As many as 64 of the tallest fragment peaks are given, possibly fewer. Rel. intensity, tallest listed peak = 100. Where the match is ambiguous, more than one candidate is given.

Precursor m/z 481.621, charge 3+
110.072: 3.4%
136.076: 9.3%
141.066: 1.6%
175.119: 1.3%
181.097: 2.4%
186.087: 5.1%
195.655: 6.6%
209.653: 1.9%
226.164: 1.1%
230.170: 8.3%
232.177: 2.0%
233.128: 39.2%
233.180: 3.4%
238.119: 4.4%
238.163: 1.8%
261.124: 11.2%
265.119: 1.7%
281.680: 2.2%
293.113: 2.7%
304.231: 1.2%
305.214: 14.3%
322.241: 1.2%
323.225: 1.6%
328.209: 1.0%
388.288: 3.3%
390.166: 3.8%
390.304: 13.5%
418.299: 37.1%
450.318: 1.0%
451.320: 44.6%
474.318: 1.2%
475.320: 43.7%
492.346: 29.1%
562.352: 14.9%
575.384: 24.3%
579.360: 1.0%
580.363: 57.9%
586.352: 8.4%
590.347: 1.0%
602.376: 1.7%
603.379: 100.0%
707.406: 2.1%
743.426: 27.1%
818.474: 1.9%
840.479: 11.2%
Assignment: (tmtpro)-IGQPYEK(tmtpro) (confidence 99%)
Formula: C54[13C]14H109N11[15N]4O18
Intensity explained: 85%
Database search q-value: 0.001
Protein match: NADH dehydrogenase [ubiquinone] 1 alpha subcomplex subunit 10, mitochondrial (NDUFA10, A0A9F2R2L3)
Protein positions: 235-241
Organism: Python bivittatus
Measured neutral mass: 1441.841 Da
Order not fixed by the main ion series: none
Matched peaks: 136.076 imm(Y), 186.087 int. GQ, 226.164 y1(2+), 233.128 int. PY-28, 261.124 int. PY, 265.119 int. YE-28, 281.680 y2-18(2+), 293.113 int. YE, 305.214 whole tag, 390.166 int. PYE, 390.304 a1, 418.299 b1, 451.320 y1, 475.320 b2, 562.352 y2-18, 575.384 a3, 580.363 y2, 586.352 b3-17, 603.379 b3, 743.426 y3, 840.479 y4

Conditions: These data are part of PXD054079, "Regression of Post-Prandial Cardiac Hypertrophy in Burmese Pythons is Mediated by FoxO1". The biological source of the sample is Python bivittatus. Sample conditions: material: heart ventricle tissue; mixed: pooled feeding timepoints (TMT multiplex). Protein cleavage by trypsin. Instrument: Q Exactive HF-X. Multiply charged fragments may be listed at their singly charged m/z, since the data were charge-deconvoluted.